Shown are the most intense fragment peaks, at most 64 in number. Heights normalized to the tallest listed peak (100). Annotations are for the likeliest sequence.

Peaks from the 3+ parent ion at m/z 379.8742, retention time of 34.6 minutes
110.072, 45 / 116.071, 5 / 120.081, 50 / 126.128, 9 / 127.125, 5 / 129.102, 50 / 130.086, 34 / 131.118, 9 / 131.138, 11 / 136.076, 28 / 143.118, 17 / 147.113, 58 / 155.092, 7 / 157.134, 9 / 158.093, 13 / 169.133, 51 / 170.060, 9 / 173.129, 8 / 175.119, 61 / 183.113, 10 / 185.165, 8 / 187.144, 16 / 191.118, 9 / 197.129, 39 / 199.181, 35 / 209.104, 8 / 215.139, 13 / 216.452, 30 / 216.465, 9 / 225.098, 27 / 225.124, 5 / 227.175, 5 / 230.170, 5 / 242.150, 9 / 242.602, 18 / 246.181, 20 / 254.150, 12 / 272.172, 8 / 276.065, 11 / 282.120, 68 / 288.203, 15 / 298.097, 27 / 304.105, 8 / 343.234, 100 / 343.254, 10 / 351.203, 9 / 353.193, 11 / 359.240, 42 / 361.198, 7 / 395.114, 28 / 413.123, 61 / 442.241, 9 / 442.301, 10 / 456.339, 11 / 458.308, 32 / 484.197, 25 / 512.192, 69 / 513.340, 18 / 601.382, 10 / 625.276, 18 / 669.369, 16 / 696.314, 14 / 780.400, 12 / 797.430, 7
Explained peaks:
- H immonium, 110.072
- y1-18, 129.102
- y1-17, 130.086
- y1, 147.113
- y2, 246.181
- b2, 298.097
- y3, 343.234
- b3-18, 395.114
- b3, 413.123
- y4, 442.301
- a4, 484.197
- b4, 512.192
- y5, 513.340
- b5, 625.276
- b6, 696.314
Match: HC(cam)DVLAVPVK - 0.99
Modified residues: carbamidomethylation on C2 | Theoretical neutral mass: 1136.6012 Da | Precursor mass error: -0.4 ppm | Bond coverage: 8 of 9 | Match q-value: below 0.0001 | From protein: Zinc finger CCHC domain-containing protein 3 (ZCCHC3, Q9NUD5) | Protein's organism: Homo sapiens | Observed mass: 1136.601 Da

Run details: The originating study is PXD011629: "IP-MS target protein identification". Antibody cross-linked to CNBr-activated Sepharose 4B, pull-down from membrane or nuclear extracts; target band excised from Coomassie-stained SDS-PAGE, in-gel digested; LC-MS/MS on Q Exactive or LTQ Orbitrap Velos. Sample details: material: SDS-PAGE gel band of immunoprecipitate; treatment: immunoprecipitation with monoclonal antibody; extract: antibody pull-down, in-gel digest. The proteins had been digested by trypsin. Frag. method: HCD.